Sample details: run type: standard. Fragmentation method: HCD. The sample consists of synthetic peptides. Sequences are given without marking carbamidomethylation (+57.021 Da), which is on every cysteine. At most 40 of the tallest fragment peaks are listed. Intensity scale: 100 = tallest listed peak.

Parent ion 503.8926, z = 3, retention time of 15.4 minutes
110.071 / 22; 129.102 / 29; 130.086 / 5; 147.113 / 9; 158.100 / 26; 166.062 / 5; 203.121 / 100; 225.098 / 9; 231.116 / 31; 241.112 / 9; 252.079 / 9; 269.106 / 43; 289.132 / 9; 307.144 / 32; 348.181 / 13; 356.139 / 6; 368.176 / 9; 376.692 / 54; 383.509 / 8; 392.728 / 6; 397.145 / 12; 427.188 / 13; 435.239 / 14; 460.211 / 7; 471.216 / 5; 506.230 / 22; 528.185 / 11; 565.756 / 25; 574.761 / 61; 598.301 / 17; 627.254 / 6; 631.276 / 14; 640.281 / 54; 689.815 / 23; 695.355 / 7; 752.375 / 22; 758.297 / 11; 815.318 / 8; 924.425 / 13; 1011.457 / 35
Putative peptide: MVMHSGDGPYKCK
P(correct): 0.99
Modified residues: only the fixed ones
Precursor mass error: -1.0 ppm
Matched intensity: 92%
Bond coverage: 11 of 12
Residues whose order the peaks leave open: G6-D7
Ion assignments: 110.071 [immonium H] | 129.102 [y1-H2O] | 130.086 [y1-NH3] | 147.113 [y1] | 203.121 [a2] | 225.098 [int HS] | 231.116 [b2] | 241.112 [int MH-CO] | 269.106 [int MH] | 289.132 [y2-H2O] | 307.144 [y2] | 348.181 [y5++] | 356.139 [int MHS] | 368.176 [y6-NH3++] | 376.692 [y6++] | 383.509 [y10+++] | 397.145 [int HSGD] | 427.188 [y11+++] | 435.239 [y3] | 460.211 [y12+++] | 506.230 [y9++] | 565.756 [y10-H2O++] | 574.761 [y10++] | 598.301 [y4] | 631.276 [y11-H2O++] | 640.281 [y11++] | 689.815 [y12++] | 695.355 [y5] | 752.375 [y6] | 758.297 [b7] | 815.318 [b8] | 924.425 [y8] | 1011.457 [y9]